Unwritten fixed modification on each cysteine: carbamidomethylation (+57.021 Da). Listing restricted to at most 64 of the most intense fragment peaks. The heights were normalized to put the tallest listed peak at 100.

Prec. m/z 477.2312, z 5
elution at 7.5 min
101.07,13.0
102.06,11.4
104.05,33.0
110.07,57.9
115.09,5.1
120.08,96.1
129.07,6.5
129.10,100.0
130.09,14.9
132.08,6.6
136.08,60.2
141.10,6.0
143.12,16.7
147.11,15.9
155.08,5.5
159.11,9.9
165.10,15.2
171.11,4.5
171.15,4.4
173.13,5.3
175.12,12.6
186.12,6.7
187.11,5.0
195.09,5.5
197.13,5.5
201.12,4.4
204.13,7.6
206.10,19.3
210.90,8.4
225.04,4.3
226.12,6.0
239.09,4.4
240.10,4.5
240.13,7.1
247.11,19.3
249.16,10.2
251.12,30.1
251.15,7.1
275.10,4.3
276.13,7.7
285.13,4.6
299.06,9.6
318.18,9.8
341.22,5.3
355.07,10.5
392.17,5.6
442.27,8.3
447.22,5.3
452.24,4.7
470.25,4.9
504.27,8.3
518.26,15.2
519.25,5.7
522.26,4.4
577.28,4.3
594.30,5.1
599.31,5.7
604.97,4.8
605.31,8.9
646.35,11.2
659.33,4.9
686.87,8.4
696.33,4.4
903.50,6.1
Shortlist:
1. MFQYDSTHGKFHGTVKAENGK [firm, 99%]
Precursor error: -1.1 ppm; Bonds covered: 11 of 20; From protein: Glyceraldehyde-3-phosphate dehydrogenase (GAPDH, P04406); Organism: Homo sapiens; Stretches of unproven order: M1-Q3, D5-H8, G9-K10, F11-H12, G13-V15
Peak assignments: 101.07 Q immonium, 102.06 E immonium, 104.05 M immonium, 110.07 H immonium, 120.08 F immonium, 129.10 y1-H2O, 130.09 y1-NH3, 136.08 Y immonium, 147.11 y1, 173.13 internal-TV-CO, 186.12 y2-H2O, 187.11 y2-NH3, 195.09 internal-HG, 201.12 internal-TV, 204.13 y2, 251.12 a2, 276.13 internal-FQ, 285.13 internal-FH, 318.18 y3, 447.22 y4, 452.24 y9 2+, 470.25 internal-HGKF, 518.26 y5, 594.30 y11 2+, 604.97 y17 3+, 605.31 y17 3+ isotope, 646.35 y6, 659.33 y18 3+, 686.87 y13 2+, 903.50 y9

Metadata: Sample from Homo sapiens. Sample conditions: material: peripheral blood mononuclear cells; treatment: untreated control; extract: cytoplasmic proteins; method: LC-MS/MS, Q Exactive. Fragmentation | HCD.